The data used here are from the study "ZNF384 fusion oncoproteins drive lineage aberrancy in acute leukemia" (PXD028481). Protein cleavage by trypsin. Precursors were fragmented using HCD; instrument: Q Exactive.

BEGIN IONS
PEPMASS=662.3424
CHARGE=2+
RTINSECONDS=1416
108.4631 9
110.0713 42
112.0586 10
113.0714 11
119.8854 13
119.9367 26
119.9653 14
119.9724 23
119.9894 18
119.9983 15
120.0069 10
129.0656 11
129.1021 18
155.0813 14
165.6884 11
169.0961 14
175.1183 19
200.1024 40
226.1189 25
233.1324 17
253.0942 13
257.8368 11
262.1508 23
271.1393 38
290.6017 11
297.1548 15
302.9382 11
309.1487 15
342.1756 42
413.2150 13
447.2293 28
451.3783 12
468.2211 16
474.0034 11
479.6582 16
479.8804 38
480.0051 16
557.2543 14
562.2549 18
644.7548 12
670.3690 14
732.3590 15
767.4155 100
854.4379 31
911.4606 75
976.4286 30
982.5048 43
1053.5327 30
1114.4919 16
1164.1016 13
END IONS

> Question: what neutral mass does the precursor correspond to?
1322.670 Da, i.e. (m/z − 1.00728) × 2.

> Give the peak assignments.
{"y1": 175.1183, "y8": 670.3690, "y9": 767.4155, "y10": 854.4379, "y11": 911.4606, "y12": 982.5048, "y13": 1053.5327, "b2": 129.0656, "b3": 200.1024, "b4": 271.1393, "b5": 342.1756, "b6": 413.2150, "y11-H2O^2": 447.2293, "PG internal": 155.0813, "PGA internal": 226.1189, "PGAA internal": 297.1548}

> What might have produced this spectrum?
GAAAAAGSPGPGAAAAR 99%